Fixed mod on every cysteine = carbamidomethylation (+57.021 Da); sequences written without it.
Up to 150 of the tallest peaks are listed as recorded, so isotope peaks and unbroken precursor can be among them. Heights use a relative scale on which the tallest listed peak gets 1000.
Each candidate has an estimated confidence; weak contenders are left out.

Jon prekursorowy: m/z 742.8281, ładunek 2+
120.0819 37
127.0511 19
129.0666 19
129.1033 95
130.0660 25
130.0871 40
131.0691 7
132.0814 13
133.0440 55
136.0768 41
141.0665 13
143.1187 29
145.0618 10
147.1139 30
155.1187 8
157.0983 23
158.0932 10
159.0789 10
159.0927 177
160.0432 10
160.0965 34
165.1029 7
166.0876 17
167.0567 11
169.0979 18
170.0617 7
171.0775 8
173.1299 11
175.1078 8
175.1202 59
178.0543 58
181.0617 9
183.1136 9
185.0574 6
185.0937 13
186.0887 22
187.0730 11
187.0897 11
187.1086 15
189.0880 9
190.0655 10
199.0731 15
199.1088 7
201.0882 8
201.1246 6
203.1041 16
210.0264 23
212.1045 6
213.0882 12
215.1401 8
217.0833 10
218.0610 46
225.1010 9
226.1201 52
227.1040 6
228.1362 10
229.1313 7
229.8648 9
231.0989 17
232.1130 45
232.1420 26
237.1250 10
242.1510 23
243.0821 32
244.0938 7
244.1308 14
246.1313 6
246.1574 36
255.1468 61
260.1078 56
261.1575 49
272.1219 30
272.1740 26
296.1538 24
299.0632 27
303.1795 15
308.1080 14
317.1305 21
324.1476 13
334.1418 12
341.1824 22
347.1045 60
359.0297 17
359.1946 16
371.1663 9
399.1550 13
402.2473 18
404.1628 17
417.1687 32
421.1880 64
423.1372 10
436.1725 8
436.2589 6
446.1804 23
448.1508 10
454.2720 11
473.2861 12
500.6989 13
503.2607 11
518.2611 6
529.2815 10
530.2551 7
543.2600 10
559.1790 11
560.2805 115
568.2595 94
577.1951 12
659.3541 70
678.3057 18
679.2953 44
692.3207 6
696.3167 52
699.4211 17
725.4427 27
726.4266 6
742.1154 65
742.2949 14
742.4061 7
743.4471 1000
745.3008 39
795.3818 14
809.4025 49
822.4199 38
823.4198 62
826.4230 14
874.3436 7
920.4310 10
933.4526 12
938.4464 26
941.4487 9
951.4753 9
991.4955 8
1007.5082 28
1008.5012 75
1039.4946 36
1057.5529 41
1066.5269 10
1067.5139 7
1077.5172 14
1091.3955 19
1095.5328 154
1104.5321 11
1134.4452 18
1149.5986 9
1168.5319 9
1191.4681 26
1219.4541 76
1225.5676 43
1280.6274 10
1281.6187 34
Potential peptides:
1) VCGETEIQFCNK	0.99
Molecular formula: C61H97N17O22S2
Matched intensity: 20%
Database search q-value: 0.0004
From protein: Cation-independent mannose-6-phosphate receptor (IGF2R, P11717)
Position in protein: 365-376
Order not shown by the fragments: V1-C2
Ions assigned: 147.1139 is y1 +K, 261.1575 is y2 +N, 421.1880 is y3 +C, 568.2595 is y4 +F, 696.3167 is y5 +Q, 809.4025 is y6 +I, 938.4464 is y7 +E, 1039.4946 is y8 +T, 1168.5319 is y9 +E, 1225.5676 is y10 +G, 260.1078 is b2 +VC, 317.1305 is b3 +G, 129.1033 is y1-H2O, 130.0871 is y1-NH3, 244.1308 is y2-NH3, 404.1628 is y3-NH3, 679.2953 is y5-NH3, 920.4310 is y7-H2O, 232.1130 is a2, 347.1045 is internal CGE, 448.1508 is internal CGET, 518.2611 is internal EIQF, 120.0819 is immonium F, 133.0440 is immonium C(cam)

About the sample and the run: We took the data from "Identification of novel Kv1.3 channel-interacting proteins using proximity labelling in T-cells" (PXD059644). The sample derives from Homo sapiens. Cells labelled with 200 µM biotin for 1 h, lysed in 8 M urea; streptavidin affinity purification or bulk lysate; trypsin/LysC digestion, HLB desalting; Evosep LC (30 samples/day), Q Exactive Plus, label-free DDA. Conditions of this sample: strain: Jurkat clone E6-1; material: cells; medium: RPMI-1640 with 10% FBS. The digest was prepared with trypsin. Fragments with a clear isotope pattern were recalculated as singly charged ions.